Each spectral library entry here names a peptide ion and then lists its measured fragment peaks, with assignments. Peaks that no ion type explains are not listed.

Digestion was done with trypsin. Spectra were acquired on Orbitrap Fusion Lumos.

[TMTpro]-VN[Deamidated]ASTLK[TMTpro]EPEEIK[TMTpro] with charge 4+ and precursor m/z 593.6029
199.108  11 = int(EP-CO)
215.139  8 = int(TL)
227.102  12 = int(EP)
305.213  32 = cleaved tag
338.134  6 = int(EPE-H2O)
356.144  20 = int(EPE)
376.289  6 = a1
404.281  23 = b1
451.320  100 = y1
460.274  10 = y5^2+
519.308  41 = b2
562.348  24 = a3
564.405  26 = y2
590.343  27 = b3
659.370  17 = b4-H2O
662.410  28 = b7^2+
677.381  14 = b4
693.446  25 = y3
726.927  48 = b8^2+
760.418  22 = b5-H2O
778.428  16 = b5
804.475  6 = y4-H2O
822.484  6 = y4
919.541  19 = y5
How sure: almost certain

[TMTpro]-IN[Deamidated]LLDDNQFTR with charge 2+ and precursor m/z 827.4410
259.140  3 = y2-NH3
305.213  13 = cleaved tag
390.303  15 = a1
406.208  4 = y3-NH3
418.298  23 = b1
423.235  3 = y3
533.325  44 = b2
551.293  3 = y4
646.409  12 = b3
648.307  5 = y5-NH3
665.335  58 = y5
759.492  6 = b4
763.337  2 = y6-NH3
780.361  39 = y6
818.436  4 = p-H2O^2+
874.517  9 = b5
895.385  6 = y7
989.545  12 = b6
1008.466  8 = y8
1104.535  3 = y9-NH3
1121.555  100 = y9
1218.569  4 = y10-H2O
1219.555  7 = y10-NH3
1231.651  3 = b8
1236.582  51 = y10
1378.713  2 = b9
How sure: almost certain